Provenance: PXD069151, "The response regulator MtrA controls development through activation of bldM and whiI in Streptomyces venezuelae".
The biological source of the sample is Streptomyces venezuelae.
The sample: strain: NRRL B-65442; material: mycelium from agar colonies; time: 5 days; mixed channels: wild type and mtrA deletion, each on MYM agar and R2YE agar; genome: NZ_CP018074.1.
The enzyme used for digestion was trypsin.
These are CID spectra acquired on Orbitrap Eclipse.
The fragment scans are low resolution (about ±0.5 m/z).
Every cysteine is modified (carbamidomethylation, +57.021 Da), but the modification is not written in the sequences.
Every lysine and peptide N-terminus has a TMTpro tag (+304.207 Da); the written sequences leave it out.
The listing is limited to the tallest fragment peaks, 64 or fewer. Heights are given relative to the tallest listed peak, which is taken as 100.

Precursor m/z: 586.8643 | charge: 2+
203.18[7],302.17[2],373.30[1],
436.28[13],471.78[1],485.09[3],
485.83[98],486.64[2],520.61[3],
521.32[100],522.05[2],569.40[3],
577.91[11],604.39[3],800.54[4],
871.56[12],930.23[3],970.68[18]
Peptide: LGEPVAVAL - 0.50; alternatively IGEPVAVAL - 0.50
These differ only by I and L, which have the same mass.
Peak assignments, taking the likeliest candidate: y2 at 203.18, y3 at 302.17, y4 at 373.30, y6 at 569.40, prec-H2O++ at 577.91, b3 at 604.39, b5 at 800.54, b6 at 871.56, b7 at 970.68